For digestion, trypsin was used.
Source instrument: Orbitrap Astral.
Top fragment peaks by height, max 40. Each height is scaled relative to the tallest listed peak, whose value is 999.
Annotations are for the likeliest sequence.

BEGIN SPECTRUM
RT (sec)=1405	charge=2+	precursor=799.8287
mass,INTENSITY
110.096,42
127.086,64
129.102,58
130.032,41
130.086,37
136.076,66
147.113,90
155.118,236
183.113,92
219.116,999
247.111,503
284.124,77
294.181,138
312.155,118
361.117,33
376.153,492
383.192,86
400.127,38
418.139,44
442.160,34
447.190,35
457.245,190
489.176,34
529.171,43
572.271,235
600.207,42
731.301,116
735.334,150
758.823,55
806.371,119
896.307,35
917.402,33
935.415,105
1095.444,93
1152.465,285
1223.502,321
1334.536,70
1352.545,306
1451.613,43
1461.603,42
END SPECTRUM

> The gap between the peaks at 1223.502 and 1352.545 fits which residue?
The interval measures 129.043 and matches glutamate (E), residue mass 129.043.

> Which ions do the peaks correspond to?
147.113  y1 +K
294.181  y2 +F
457.245  y3 +Y
572.271  y4 +D
735.334  y5 +Y
806.371  y6 +A
935.415  y7 +E
1095.444  y8 +C(cam)
1152.465  y9 +G
1223.502  y10 +A
1352.545  y11 +E
1451.613  y12 +V
247.111  b2 +M(ox)V
376.153  b3 +E
447.190  b4 +A
129.102  y1-H2O
130.086  y1-NH3
917.402  y7-H2O
1334.536  y11-H2O
183.113  b2-CH4SO
312.155  b3-CH4SO
383.192  b4-CH4SO
219.116  a2
361.117  internal-C(cam)EA
418.139  internal-EAGC(cam)
442.160  internal-YDY
136.076  imm. Y

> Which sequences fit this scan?
1) M(ox)VEAGC(cam)EAYDYFK (prob. 99%)

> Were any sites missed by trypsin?
Missed cleavages: none.

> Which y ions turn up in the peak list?
y1, y2, y3, y4, y5, y6, y7, y8, y9, y10, y11 and y12.

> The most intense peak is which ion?
That peak, m/z 219.116, is a2: the first 2 residues (MV), charge 1+, minus CO.

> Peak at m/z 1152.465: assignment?
It is y9 at m/z 1152.465: the last 9 residues (GCEAYDYFK), charge 1+.